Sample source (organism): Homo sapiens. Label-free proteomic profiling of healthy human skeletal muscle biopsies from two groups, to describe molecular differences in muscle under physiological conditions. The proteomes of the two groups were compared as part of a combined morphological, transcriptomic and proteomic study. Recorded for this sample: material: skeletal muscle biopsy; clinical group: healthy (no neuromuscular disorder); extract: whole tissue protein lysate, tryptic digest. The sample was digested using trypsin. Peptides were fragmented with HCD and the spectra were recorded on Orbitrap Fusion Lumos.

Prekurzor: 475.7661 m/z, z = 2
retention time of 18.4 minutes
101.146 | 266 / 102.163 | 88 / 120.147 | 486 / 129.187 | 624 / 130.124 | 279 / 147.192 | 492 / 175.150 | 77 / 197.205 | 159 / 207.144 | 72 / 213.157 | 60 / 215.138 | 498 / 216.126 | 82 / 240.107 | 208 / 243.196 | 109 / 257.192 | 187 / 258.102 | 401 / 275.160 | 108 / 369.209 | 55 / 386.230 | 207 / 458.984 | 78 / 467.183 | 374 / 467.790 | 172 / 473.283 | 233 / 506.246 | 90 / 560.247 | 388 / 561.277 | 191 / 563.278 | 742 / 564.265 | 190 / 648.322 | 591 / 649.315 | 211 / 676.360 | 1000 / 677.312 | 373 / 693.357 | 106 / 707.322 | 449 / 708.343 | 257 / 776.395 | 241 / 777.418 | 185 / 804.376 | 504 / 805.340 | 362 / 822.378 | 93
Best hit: RFCVGLQK
Probability correct: 65%
Matched peaks:
101.146 | 266 n/a / 102.163 | 88 n/a / 120.147 | 486 n/a / 129.187 | 624 n/a / 130.124 | 279 n/a / 147.192 | 492 n/a / 175.150 | 77 n/a / 197.205 | 159 n/a / 207.144 | 72 n/a / 213.157 | 60 n/a / 215.138 | 498 n/a / 216.126 | 82 n/a / 240.107 | 208 n/a / 243.196 | 109 n/a / 257.192 | 187 n/a / 258.102 | 401 n/a / 275.160 | 108 n/a / 369.209 | 55 n/a / 386.230 | 207 n/a / 458.984 | 78 n/a / 467.183 | 374 n/a / 467.790 | 172 n/a / 473.283 | 233 n/a / 506.246 | 90 b4 / 560.247 | 388 n/a / 561.277 | 191 n/a / 563.278 | 742 b5 / 564.265 | 190 n/a / 648.322 | 591 n/a / 649.315 | 211 n/a / 676.360 | 1000 b6 / 677.312 | 373 n/a / 693.357 | 106 n/a / 707.322 | 449 n/a / 708.343 | 257 n/a / 776.395 | 241 n/a / 777.418 | 185 y7-NH3 / 804.376 | 504 n/a / 805.340 | 362 n/a / 822.378 | 93 n/a